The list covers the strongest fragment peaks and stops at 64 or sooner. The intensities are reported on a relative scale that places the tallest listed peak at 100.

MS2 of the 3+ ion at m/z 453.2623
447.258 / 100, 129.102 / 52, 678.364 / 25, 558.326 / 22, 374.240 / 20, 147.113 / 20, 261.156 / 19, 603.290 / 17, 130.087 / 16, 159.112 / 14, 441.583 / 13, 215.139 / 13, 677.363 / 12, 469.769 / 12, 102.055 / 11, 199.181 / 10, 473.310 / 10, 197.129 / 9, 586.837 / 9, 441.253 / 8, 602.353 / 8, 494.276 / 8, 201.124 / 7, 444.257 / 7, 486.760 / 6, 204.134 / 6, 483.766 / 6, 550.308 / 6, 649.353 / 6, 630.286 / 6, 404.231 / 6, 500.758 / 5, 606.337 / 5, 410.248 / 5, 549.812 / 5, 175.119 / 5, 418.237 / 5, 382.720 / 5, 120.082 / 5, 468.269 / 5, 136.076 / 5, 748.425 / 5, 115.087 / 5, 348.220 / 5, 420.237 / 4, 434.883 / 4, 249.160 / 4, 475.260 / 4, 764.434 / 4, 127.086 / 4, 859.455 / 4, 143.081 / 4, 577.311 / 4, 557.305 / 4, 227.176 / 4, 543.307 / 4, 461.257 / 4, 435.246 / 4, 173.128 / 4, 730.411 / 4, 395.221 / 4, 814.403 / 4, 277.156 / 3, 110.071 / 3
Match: EIKKEQEVLGGK 0.99
Formula: C59H104N16O20
Share of listed intensity explained: 54%
Cleavages seen: 11 of 11
Order not fixed by the main ion series: none
Explained peaks: y1 at 147.113; y2 at 204.134; y3 at 261.156; y4 at 374.240; y5 at 473.310; y6 at 602.353; y7 at 730.411; y8 at 859.455; y9^2+ at 494.276; y10^2+ at 558.326; y11^3+ at 410.248; b11^2+ at 606.337; y1-H2O at 129.102; y1-NH3 at 130.087; y10-NH3^2+ at 549.812; b8-H2O^2+ at 483.766; a1 at 102.055; a2 at 215.139; p-H2O^3+ at 447.258

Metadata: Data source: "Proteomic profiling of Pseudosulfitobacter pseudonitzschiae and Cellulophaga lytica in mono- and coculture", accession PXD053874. The study's record names Cellulophaga lytica and Pseudosulfitobacter pseudonitzschiae. Conditions of this sample: material: cells from agar colonies; medium: RMAR agar (1.2% agar). The digesting enzyme was trypsin. MS/MS on Orbitrap Exploris 480, fragmentation by HCD.